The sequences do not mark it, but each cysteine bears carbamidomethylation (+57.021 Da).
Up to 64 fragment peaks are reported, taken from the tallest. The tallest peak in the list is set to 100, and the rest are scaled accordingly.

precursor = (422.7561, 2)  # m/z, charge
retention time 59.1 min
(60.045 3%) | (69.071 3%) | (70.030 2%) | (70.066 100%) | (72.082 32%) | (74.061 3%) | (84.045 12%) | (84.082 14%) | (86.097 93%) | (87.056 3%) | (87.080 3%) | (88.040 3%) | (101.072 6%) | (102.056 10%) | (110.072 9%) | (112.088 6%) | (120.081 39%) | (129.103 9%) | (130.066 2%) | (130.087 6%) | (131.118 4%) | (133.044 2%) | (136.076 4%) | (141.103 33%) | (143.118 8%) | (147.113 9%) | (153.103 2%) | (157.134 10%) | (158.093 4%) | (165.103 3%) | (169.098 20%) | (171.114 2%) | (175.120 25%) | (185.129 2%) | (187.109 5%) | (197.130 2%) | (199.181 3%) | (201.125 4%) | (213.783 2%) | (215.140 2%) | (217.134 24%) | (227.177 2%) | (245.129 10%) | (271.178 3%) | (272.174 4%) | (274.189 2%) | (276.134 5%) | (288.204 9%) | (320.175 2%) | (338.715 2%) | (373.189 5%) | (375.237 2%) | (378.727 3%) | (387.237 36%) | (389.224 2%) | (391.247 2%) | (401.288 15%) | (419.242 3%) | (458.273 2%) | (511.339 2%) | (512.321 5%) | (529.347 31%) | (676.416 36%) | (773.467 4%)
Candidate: APFQIIR [very strong, 99%]
Mods: none | Elemental formula: C40H65N11O9 | Calculated mass: 843.4967 Da | Precursor mass error: +1.2 ppm | Bond coverage: 6 of 6 | Protein's organism: Homo sapiens | Precursor neutral mass: 843.498 Da | Order taken from the database: none
Assignments:
- 70.066: imm. P
- 86.097: imm. L/I
- 120.081: imm. F
- 387.237: y6^2
- 676.416: y5
- 141.103: a2
- 529.347: y4
- 175.120: y1
- 217.134: PF-CO internal
- 169.098: b2
- 401.288: y3
- 84.045: imm. Q-NH3
- 245.129: PF internal
- 288.204: y2
- 101.072: imm. Q
- 112.088: imm. R-NH3
- 373.189: PFQ internal
- 276.134: FQ internal
- 512.321: y4-NH3
- 773.467: y6
- 158.093: y1-NH3
- 271.178: y2-NH3
- 378.727: y6-NH3^2
- 199.181: II-CO internal
- 511.339: y4-H2O
- 338.715: y5^2
- 227.177: II internal

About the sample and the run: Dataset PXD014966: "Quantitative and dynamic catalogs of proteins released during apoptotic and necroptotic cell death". The sample analysed here came from Homo sapiens. Conditions of this sample: time: 3 h; method: label-free. The proteins had been digested by trypsin. These are HCD spectra.